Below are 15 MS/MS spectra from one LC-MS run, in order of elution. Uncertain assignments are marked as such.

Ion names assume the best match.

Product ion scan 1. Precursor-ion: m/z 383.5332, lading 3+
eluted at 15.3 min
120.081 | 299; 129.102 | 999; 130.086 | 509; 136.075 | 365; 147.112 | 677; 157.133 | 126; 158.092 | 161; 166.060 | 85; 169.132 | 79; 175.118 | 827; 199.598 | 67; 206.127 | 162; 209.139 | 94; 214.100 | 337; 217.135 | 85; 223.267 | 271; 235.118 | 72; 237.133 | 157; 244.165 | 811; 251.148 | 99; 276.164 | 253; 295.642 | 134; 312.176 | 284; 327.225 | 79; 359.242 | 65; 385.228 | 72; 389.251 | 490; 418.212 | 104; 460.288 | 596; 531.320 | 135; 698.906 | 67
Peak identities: no ion series assigned
Candidates: no reliable match
Measured neutral mass: 1147.578 Da

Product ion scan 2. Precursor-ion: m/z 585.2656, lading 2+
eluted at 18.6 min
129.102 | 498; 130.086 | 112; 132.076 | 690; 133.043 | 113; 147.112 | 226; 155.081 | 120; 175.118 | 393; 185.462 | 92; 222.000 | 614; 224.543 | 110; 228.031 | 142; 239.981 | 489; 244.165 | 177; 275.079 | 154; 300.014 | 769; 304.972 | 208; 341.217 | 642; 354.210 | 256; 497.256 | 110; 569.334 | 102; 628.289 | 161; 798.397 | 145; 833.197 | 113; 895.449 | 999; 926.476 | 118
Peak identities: y1 (175.118); y4 (497.256); y5 (628.289); y7 (798.397); y8 (895.449); b2 (275.079); imm(C(cam)) (133.043)
Candidates:
1. NC(cam)PGLMAHNR: 0.95
Precursor mass error: -5.4 ppm; Backbone bonds with an ion: 5 of 9; Measured neutral mass: 1168.517 Da

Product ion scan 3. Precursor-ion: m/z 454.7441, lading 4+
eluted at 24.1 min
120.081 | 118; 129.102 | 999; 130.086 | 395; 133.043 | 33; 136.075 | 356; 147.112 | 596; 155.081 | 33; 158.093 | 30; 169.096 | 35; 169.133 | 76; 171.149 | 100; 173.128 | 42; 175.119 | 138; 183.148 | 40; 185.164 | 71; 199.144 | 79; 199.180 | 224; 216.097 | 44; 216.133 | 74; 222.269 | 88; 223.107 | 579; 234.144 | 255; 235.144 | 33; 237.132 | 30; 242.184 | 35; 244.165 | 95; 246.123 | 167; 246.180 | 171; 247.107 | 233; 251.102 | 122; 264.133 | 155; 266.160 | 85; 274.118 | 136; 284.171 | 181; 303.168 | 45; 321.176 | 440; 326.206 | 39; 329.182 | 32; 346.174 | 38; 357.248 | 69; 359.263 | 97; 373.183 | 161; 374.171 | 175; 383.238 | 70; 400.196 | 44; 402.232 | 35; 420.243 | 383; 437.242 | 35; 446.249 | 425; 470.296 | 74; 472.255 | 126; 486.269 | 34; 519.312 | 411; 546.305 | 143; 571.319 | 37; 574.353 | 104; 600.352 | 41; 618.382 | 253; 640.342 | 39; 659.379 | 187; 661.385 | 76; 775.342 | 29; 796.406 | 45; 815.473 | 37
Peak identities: y1 (147.112); y2 (246.180); y3 (359.263); y4++ (244.165); y5 (574.353); y6 (661.385); y1-H2O (129.102); y1-NH3 (130.086); y4-NH3 (470.296); b3-H2O++ (169.133); b4-NH3++ (234.144); a2 (199.180); int(SQL) (329.182); imm(C(cam)) (133.043)
Candidates:
1. ILKEDKNC(cam)PGSSQLVK: 0.90
Precursor mass error: -4.8 ppm; Backbone bonds with an ion: 6 of 15; Measured neutral mass: 1814.947 Da

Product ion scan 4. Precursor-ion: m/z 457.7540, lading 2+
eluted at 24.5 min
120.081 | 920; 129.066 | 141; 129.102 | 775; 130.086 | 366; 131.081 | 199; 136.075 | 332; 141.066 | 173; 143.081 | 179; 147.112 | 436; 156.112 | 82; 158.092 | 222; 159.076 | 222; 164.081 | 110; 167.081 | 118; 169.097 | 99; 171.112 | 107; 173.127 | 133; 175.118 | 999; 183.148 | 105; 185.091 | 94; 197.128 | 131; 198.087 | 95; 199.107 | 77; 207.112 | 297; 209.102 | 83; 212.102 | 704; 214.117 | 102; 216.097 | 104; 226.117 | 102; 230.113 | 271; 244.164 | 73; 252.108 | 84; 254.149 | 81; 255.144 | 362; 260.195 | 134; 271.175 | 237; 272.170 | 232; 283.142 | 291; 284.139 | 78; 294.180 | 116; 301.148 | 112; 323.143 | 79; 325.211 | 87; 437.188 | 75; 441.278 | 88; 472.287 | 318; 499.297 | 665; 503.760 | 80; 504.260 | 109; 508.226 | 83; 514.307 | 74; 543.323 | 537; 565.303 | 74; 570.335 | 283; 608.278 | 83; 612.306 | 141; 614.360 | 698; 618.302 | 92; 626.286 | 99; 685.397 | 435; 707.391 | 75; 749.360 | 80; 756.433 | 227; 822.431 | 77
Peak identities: y1 (175.118); y5 (614.360); y6 (685.397); y7 (756.433); b2 (159.076); b3 (230.113); b4 (301.148); y1-NH3 (158.092); b2-H2O (141.066); b3-H2O (212.102); b4-H2O (283.142); a2 (131.081)
Candidates:
1. ASAADKPVR: 0.55
Measured neutral mass: 913.493 Da

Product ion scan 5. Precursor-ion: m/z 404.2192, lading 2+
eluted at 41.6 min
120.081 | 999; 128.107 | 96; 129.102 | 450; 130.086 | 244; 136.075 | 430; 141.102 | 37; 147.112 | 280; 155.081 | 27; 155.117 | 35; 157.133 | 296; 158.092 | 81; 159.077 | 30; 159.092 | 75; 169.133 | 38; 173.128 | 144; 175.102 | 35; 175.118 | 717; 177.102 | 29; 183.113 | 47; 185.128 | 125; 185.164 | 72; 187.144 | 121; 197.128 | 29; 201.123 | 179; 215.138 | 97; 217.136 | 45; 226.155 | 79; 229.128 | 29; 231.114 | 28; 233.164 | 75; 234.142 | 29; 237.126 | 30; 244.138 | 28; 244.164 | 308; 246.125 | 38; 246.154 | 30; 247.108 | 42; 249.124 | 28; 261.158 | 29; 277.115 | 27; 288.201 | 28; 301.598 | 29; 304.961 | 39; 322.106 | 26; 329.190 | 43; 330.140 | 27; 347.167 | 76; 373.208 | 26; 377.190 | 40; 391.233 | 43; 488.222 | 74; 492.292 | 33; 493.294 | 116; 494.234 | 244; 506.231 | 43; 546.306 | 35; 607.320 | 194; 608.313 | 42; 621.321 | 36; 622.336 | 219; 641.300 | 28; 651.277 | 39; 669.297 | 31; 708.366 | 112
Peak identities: y1 (175.118); y3 (347.167); y4 (494.234); y5 (607.320); y6 (708.366); b2 (201.123); y1-NH3 (158.092); y3-NH3 (330.140); b2-H2O (183.113); a2 (173.128); imm(F) (120.081)
Candidates:
1. VTIFGDR: 0.85
Precursor mass error: -5.9 ppm; Backbone bonds with an ion: 5 of 6; Measured neutral mass: 806.424 Da

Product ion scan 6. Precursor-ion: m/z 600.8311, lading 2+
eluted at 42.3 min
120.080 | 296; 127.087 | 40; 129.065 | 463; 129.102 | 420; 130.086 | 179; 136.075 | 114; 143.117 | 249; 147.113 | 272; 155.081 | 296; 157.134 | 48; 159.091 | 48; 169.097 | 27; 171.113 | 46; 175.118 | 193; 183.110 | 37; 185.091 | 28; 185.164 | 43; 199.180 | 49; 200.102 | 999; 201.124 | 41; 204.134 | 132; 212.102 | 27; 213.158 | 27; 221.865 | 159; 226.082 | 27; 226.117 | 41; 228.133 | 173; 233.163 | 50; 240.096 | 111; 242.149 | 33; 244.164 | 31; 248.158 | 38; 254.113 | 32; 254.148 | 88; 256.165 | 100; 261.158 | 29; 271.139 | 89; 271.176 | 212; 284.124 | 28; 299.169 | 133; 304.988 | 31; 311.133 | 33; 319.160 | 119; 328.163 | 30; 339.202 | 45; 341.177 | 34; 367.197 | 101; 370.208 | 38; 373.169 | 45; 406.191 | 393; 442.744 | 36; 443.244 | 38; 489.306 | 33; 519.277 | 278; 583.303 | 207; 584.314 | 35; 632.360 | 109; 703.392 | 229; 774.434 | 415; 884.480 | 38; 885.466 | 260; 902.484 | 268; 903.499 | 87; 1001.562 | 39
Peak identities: no ion series assigned
Candidates: none found
Measured neutral mass: 1199.648 Da

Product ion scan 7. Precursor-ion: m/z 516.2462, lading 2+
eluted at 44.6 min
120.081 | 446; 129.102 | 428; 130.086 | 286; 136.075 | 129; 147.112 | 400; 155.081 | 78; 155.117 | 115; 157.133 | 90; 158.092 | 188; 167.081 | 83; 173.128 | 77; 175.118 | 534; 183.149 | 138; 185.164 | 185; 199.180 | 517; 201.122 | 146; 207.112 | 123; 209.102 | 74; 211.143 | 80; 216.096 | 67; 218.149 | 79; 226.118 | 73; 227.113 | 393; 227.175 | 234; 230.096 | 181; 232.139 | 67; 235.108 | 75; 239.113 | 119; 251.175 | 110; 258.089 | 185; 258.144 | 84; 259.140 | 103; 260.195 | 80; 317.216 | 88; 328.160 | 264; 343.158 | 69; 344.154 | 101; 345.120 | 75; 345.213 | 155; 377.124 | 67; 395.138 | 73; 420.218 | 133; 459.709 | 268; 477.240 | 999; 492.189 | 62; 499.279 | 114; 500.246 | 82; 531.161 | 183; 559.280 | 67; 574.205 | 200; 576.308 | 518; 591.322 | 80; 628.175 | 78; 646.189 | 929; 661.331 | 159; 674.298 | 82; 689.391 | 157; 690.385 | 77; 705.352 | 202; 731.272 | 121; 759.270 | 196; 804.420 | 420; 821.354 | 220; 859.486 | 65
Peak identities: no ion series assigned
Candidates: unidentified
Measured neutral mass: 1030.478 Da

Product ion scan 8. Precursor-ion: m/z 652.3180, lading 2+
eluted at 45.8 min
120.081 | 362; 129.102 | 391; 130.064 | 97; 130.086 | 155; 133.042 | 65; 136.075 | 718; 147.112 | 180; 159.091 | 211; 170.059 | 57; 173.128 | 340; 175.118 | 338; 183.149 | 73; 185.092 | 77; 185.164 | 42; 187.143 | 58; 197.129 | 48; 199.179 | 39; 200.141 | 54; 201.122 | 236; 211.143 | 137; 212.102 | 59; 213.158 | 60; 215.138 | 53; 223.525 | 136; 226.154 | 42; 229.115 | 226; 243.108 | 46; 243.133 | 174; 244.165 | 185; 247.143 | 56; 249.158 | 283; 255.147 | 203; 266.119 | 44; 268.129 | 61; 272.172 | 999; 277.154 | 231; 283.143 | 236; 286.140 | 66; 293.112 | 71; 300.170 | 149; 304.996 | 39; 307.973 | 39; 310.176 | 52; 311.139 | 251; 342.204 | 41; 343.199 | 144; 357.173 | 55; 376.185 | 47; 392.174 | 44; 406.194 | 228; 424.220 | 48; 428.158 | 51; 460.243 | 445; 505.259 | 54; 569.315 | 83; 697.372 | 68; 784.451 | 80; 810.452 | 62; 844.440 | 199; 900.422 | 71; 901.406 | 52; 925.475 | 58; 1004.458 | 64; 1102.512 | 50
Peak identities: y1 (147.112); y4 (460.243); y8 (844.440); y9 (1004.458); b2 (300.170); y1-H2O (129.102); y1-NH3 (130.086); a2 (272.172); int(PST-H2O) (268.129); int(PST) (286.140); imm(C(cam)) (133.042); imm(W) (159.091)
Candidates:
1. WLC(cam)PSTVPSEK: 0.80
Measured neutral mass: 1302.621 Da

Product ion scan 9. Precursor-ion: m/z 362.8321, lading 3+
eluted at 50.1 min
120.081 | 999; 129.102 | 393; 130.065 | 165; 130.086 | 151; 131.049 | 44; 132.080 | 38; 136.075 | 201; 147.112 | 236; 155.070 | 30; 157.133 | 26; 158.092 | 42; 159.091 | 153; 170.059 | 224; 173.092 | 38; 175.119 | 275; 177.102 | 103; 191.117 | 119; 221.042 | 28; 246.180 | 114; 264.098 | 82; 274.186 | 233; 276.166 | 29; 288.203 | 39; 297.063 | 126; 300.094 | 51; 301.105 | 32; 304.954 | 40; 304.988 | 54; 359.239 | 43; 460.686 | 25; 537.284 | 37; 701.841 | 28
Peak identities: no ion series assigned
Candidates: none found
Measured neutral mass: 1085.474 Da

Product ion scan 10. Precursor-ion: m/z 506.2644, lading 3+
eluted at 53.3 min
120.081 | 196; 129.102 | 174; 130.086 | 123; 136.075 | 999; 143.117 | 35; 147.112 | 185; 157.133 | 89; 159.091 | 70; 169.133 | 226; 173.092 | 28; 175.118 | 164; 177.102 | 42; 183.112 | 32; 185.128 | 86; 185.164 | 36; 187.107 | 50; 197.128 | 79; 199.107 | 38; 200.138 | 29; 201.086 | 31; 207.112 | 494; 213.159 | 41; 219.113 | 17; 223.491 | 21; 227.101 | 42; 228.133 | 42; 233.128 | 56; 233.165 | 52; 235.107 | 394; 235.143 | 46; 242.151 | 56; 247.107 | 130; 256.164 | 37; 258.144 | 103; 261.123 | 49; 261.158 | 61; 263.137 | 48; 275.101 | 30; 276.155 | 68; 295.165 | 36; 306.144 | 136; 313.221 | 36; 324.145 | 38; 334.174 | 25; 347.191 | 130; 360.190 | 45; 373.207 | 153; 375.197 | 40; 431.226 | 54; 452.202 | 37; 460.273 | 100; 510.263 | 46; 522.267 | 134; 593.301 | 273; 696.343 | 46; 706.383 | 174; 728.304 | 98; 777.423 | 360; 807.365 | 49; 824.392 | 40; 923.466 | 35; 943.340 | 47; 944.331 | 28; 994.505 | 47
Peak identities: no ion series assigned
Candidates: unidentified
Measured neutral mass: 1515.771 Da

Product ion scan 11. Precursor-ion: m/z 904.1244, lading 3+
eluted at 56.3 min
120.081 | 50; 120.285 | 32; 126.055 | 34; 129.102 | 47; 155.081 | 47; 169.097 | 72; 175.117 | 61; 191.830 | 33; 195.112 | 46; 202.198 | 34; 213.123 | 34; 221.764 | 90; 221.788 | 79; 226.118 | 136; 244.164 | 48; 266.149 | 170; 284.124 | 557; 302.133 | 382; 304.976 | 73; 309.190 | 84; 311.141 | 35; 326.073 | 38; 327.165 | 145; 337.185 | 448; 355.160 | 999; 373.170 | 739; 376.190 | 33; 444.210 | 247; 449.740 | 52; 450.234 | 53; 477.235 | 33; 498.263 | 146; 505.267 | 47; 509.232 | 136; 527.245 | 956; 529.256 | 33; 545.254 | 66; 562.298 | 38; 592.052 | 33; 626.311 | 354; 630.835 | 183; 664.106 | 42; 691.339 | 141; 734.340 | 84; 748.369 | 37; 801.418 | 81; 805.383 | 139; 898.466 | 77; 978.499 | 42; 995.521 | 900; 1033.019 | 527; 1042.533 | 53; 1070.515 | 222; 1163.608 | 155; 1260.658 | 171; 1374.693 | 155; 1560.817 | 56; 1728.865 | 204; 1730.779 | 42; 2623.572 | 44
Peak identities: no ion series assigned
Candidates: unassigned
Measured neutral mass: 2709.351 Da

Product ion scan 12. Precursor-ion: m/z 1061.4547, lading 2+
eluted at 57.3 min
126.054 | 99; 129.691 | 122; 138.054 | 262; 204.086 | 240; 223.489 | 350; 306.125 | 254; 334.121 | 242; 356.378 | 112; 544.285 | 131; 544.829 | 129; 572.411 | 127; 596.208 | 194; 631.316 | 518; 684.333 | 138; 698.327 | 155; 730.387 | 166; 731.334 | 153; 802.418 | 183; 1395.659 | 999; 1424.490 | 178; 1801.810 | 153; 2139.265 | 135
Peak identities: y5 (544.285); y6 (631.316); y7 (730.387); y13 (1395.659); y13++ (698.327); b2 (334.121); b4 (596.208); a2 (306.125)
Candidates:
1. M(ox)WFDMPSENTHVSGPSQR: 0.90
Precursor mass error: -4.5 ppm; Backbone bonds with an ion: 6 of 17; Measured neutral mass: 2120.895 Da

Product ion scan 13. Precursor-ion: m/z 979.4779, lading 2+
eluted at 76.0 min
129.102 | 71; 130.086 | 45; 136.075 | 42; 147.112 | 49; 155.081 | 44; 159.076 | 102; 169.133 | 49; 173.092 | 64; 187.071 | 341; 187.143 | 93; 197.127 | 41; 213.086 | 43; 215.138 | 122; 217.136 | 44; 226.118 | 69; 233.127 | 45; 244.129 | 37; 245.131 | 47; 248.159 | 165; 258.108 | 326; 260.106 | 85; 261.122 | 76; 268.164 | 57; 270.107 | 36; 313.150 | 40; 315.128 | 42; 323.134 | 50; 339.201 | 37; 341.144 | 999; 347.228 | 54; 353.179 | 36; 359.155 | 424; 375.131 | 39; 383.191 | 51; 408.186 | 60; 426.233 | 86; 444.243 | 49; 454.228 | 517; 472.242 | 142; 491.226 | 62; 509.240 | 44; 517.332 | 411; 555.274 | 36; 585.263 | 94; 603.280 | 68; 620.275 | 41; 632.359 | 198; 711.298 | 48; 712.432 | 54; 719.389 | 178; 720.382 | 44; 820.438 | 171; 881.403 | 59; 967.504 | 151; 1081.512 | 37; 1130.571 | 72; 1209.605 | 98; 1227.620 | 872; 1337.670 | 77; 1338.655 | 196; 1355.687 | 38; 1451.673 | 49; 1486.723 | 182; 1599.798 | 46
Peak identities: y1 (147.112); y2 (248.159); y3 (347.228); y5 (517.332); b2 (187.071); b3 (258.108); b4 (359.155); b5 (472.242); b6 (603.280); y1-H2O (129.102); y1-NH3 (130.086); y11-NH3 (1209.605); y12-NH3 (1337.670); b4-H2O (341.144); b5-H2O (454.228); b6-H2O (585.263); a2 (159.076); a5 (444.243); int(AT-H2O) (155.081); int(AT) (173.092); int(TI-CO) (187.143); int(TI-H2O) (197.127); int(TI) (215.138); int(IM-CO) (217.136); int(QP) (226.118); int(PY-CO) (233.127); int(AAT) (244.129); int(IM) (245.131); int(MQ) (260.106); int(PY) (261.122); int(PYFT) (509.240); imm(Y) (136.075)
Candidates:
1. DAATIMQPYFTSNGLVTK isolated at M+1: 0.90
Backbone bonds with an ion: 9 of 17; Measured neutral mass: 1956.941 Da (M+1 peak)

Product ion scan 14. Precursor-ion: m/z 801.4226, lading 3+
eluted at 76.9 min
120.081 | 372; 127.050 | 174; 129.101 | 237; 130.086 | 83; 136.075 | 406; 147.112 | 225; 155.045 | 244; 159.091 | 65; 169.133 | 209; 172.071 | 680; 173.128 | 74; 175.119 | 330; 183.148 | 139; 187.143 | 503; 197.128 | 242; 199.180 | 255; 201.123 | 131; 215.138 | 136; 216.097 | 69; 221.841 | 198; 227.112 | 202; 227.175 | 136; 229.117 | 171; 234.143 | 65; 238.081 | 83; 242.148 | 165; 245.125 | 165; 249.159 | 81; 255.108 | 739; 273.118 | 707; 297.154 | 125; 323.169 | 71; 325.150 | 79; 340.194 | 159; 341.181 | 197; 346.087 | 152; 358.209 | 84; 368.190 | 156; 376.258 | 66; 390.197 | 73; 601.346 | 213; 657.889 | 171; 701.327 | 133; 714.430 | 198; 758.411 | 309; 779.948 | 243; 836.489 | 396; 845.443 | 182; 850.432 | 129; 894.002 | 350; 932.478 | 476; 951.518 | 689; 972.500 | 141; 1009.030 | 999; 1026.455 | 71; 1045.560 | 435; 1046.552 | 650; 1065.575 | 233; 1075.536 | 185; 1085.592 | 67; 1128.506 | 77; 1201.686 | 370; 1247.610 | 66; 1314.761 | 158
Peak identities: no ion series assigned
Candidates: not identified
Measured neutral mass: 2401.246 Da

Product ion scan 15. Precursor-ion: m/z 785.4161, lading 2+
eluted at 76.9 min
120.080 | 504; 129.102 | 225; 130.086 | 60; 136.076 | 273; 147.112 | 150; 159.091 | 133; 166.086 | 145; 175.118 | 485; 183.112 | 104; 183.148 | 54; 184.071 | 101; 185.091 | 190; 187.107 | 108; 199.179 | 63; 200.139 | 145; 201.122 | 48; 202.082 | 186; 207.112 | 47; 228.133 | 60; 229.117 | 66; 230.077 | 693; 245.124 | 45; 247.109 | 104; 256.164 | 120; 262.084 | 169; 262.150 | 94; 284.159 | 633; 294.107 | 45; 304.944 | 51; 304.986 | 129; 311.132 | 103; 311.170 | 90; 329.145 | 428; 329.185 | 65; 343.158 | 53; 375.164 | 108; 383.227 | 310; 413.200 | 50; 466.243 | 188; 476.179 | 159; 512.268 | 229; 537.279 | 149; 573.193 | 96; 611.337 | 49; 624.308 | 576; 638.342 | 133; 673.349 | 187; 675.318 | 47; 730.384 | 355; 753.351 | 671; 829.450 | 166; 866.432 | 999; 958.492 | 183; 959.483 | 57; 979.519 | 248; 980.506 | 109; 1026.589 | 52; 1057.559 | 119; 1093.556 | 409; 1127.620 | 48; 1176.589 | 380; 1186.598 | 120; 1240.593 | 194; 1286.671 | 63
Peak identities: no ion series assigned
Candidates: unassigned
Measured neutral mass: 1568.818 Da
A peptide near this m/z would explain some peaks: NDVM(ox)NLLESAGFSR/2 at m/z 784.87, with y1 (175.118); b2 (230.077); y2 (262.150); b3 (329.145); y4 (466.243); b4 (476.179); y5 (537.279); y6 (624.308); y7 (753.351); y8 (866.432); y9 (979.519); y11 (1240.593)

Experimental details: Sample source (organism): Mus musculus. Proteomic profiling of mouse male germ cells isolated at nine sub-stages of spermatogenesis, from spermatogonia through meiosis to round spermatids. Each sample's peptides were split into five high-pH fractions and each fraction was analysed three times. Digest: trypsin. Fragment spectra were generated by HCD and measured on Q Exactive HF.